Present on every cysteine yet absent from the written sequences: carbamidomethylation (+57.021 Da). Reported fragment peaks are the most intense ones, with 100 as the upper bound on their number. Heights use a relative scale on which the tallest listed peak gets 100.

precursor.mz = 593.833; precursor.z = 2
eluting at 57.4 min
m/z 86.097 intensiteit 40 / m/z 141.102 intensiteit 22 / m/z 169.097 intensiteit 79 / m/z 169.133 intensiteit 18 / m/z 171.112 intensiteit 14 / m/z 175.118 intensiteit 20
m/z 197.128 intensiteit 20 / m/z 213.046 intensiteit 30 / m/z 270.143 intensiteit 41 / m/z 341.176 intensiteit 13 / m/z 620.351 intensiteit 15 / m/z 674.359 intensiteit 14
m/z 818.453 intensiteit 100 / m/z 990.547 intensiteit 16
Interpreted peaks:
175.118  y1 +R
620.351  y6
818.453  y8 +PT
990.547  y10 +AT
197.128  b2 +VP
169.133  a2
141.102  PA-CO internal
169.097  PA internal
171.112  AV internal
270.143  PAT internal
Best hit: VPATPTGAVFAR (probable)
Mods: none | Formula: C54H87N15O15 | Calculated monoisotopic mass: 1185.6506 Da | Explained intensity: 78% | Bonds covered: 4 of 11 | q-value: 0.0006 | Measured neutral mass: 1185.651 Da

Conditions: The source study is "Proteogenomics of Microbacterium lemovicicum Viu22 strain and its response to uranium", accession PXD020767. Organism of origin: Microbacterium sp. LEw-1055. Conditions of this sample: strain: Viu22. Proteolytic enzyme: trypsin. What were the spectra measured on? Q Exactive HF.